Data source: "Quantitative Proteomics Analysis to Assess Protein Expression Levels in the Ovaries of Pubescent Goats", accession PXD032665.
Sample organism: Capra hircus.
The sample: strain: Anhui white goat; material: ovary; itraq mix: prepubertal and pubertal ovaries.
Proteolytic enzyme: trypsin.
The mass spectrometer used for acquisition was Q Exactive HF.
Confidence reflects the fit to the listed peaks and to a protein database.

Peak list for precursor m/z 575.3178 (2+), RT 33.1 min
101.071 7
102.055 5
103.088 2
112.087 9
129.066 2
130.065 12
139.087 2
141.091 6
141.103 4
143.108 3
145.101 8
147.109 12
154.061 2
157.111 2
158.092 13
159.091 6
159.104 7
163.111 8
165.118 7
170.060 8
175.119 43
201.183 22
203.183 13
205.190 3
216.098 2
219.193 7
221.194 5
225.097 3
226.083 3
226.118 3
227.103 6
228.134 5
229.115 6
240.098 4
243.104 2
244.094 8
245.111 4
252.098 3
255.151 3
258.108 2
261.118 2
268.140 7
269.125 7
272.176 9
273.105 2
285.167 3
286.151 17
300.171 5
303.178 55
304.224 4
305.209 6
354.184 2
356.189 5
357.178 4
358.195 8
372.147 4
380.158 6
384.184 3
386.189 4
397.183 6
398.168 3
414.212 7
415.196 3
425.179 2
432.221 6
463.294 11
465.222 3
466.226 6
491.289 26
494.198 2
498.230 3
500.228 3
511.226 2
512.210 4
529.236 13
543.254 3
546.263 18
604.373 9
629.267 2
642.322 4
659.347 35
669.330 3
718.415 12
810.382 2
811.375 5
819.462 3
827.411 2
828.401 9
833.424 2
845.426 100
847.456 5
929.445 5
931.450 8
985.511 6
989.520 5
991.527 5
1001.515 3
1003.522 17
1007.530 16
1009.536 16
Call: [+304.2054]-WIADGQR (0.30) or [+304.2054]-WIAGDQR (0.20)
The peaks leave doubt about the order of one residue pair.
Annotated peaks, taking the likeliest candidate: y1 (175.119), y2 (303.178), y5 (546.263), y6 (659.347), b1 (491.289), b2 (604.373), b5 (847.456), y1-NH3 (158.092), y2-H2O (285.167), y2-NH3 (286.151), y5-NH3 (529.236), y6-NH3 (642.322), a1 (463.294), a5 (819.462), int(ADG) (244.094), int(IADG) (357.178), immonium Q (101.071), immonium R-NH3 (112.087), immonium W (159.091)